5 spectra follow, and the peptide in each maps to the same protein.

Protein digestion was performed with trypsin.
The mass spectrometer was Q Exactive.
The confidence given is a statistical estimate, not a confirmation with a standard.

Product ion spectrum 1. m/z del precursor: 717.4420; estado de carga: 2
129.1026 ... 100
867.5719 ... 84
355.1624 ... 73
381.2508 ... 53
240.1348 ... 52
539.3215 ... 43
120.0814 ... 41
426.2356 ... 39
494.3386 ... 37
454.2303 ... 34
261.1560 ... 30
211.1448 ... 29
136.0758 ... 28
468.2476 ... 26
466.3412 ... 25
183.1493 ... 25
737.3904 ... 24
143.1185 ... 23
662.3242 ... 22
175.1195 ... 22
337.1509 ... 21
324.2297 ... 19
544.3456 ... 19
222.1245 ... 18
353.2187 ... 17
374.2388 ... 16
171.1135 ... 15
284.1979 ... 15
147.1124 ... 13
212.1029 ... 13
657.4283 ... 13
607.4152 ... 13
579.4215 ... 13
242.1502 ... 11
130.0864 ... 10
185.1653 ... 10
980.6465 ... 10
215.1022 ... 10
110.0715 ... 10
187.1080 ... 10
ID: (pyro)-QKDVLPLLGIINK (high, 99%)
Fragment annotation:
129.1026  y1-H2O
130.0864  y1-NH3
147.1124  y1
222.1245  b2-H2O
240.1348  b2
261.1560  y2
284.1979  internal-LLG
324.2297  internal-LPL
337.1509  b3-H2O
355.1624  b3
374.2388  y3
381.2508  internal-PLLG
426.2356  a4
454.2303  b4
544.3456  y5
607.4152  internal-PLLGII
657.4283  y6
867.5719  y8
980.6465  y9

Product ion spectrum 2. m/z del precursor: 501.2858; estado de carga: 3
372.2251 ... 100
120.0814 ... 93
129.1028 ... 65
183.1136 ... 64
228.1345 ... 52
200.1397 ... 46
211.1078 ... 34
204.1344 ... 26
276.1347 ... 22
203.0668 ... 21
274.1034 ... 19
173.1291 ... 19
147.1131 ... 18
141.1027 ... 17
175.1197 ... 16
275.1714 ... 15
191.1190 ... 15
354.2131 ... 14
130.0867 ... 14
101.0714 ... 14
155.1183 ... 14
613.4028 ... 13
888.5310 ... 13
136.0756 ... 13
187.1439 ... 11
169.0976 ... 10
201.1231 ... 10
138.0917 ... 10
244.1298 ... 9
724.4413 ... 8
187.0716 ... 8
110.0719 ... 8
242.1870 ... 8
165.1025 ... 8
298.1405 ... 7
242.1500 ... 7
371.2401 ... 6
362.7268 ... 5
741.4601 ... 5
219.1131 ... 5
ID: LNLSDAFQLKPAGK (high, 99%)
Fragment annotation:
101.0714  immonium Q
120.0814  immonium F
129.1028  y1-H2O
130.0867  y1-NH3
138.0917  y3^2+
141.1027  internal-PA-CO
147.1131  y1
169.0976  internal-PA
173.1291  internal-LS-CO
183.1136  internal-LS-H2O
187.0716  internal-DA
191.1190  internal-AF-CO
200.1397  a2
201.1231  internal-LS
203.0668  internal-SD
204.1344  y2
211.1078  b2-NH3
219.1131  internal-AF
228.1345  b2
242.1500  y5-NH3^2+
242.1870  internal-LK
274.1034  internal-SDA
275.1714  y3
276.1347  internal-FQ
354.2131  y4-H2O
372.2251  y4
613.4028  y6
724.4413  y7-NH3
741.4601  y7
888.5310  y8

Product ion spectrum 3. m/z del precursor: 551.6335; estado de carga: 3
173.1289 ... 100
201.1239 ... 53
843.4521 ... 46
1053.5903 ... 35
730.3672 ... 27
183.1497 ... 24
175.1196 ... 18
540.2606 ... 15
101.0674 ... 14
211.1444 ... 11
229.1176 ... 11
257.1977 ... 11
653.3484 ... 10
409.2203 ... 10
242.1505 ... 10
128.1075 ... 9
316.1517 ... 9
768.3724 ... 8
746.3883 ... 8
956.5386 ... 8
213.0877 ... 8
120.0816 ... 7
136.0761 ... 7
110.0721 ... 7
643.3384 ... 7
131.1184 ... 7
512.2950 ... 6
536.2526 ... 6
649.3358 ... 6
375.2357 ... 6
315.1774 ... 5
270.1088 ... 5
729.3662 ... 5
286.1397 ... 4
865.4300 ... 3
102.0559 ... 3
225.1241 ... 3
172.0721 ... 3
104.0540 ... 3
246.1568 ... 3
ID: TVDIGNPILSMHSIR (high, 99%)
Fragment annotation:
104.0540  immonium M
110.0721  immonium H
172.0721  internal-GN
173.1289  a2
175.1196  y1
183.1497  internal-PI-CO
201.1239  b2
211.1444  internal-PI
229.1176  internal-DI
286.1397  internal-DIG
316.1517  b3
375.2357  y3
512.2950  y4
643.3384  y5
730.3672  y6
843.4521  y7
956.5386  y8
1053.5903  y9
Probably mixed in: LQLESGTGPDLMYAR (3+, m/z 550.95): b2 242.1505, y2 246.1568, y3 409.2203, y4 540.2606, y5 653.3484, y6 768.3724, y7 865.4300

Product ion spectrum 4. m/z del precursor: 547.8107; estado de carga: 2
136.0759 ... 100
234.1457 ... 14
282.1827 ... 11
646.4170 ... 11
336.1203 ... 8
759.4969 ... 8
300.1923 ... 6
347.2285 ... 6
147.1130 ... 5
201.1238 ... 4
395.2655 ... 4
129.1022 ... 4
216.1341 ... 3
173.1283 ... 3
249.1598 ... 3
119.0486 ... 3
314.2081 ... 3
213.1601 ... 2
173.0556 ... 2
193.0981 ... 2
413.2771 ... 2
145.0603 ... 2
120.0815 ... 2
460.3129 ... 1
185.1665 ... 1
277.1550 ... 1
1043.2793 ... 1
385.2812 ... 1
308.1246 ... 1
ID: DGYLVSLISK (high, 99%)
Fragment annotation:
129.1022  y1-H2O
136.0759  immonium Y
145.0603  a2
147.1130  y1
173.0556  b2
173.1283  internal-SL-CO
185.1665  internal-LV-CO
201.1238  internal-SL
213.1601  internal-LV
216.1341  y2-H2O
234.1457  y2
249.1598  internal-YL-CO
277.1550  internal-YL
282.1827  internal-LVS-H2O
300.1923  internal-LVS
308.1246  a3
314.2081  internal-SLI
336.1203  b3
347.2285  y3
413.2771  internal-LVSL
460.3129  y4
646.4170  y6
759.4969  y7

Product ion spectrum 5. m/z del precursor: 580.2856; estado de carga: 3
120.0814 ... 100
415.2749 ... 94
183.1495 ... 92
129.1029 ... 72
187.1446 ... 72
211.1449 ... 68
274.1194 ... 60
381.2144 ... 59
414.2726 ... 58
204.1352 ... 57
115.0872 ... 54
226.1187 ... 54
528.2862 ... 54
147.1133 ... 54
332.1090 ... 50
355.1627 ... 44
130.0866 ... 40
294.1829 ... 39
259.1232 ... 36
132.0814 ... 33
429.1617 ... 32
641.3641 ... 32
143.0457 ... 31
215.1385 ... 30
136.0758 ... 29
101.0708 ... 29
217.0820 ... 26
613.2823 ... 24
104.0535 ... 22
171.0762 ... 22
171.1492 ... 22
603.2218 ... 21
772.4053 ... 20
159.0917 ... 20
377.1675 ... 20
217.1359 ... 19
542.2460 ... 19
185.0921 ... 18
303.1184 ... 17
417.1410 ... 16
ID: TDDPLAPQEMLFSFK (high, 99%)
Fragment annotation:
101.0708  immonium Q
104.0535  immonium M
120.0814  immonium F
129.1029  y1-H2O
130.0866  y1-NH3
147.1133  y1
217.0820  b2
294.1829  y2
332.1090  b3
355.1627  internal-PQE
381.2144  y3
429.1617  b4
528.2862  y4
542.2460  b5
613.2823  b6
641.3641  y5
772.4053  y6

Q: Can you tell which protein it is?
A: M18 family aminopeptidase (HMPREF9195_01583, A0AA87NQY1, Treponema medium).

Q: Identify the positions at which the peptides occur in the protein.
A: LNLSDAFQLKPAGK (40-53), TDDPLAPQEMLFSFK (134-148), QKDVLPLLGIINK (174-186), DGYLVSLISK (191-200), TVDIGNPILSMHSIR (402-416).

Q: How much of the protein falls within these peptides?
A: Sequence coverage: 67/437 residues, 15%.